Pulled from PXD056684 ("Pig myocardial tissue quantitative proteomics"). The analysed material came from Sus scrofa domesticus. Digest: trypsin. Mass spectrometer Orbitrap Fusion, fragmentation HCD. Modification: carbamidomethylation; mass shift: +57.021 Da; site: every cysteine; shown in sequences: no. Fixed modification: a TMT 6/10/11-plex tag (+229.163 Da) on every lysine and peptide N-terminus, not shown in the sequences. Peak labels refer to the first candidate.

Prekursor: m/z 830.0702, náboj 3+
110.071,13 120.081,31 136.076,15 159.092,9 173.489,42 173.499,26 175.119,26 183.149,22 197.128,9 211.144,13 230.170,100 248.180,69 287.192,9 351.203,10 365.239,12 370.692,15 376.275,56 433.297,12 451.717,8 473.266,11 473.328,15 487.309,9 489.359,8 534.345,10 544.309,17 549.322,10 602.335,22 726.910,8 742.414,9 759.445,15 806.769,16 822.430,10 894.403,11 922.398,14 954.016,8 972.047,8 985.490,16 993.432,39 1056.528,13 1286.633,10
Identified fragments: [(175.119, "y1"), (822.430, "y6"), (985.490, "y7"), (1056.528, "y8"), (287.192, "b1"), (487.309, "b3"), (602.335, "b4"), (922.398, "b6"), (993.432, "b7"), (894.403, "a6"), (120.081, "F immonium"), (136.076, "Y immonium"), (230.170, "whole tag")]
Sequence: GISDCCAPLGTAAYFQCLVR
Chance of being right: 0.90
Modifications: only the fixed ones; Molecular formula: C104[13C]4H171N28[15N]O32S3; Theoretical neutral mass: 2487.1912 Da; Precursor mass error: -1.0 ppm; Matched intensity: 41%; Backbone bonds with an ion: 9 of 19; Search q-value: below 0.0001; Measured neutral mass: 2487.189 Da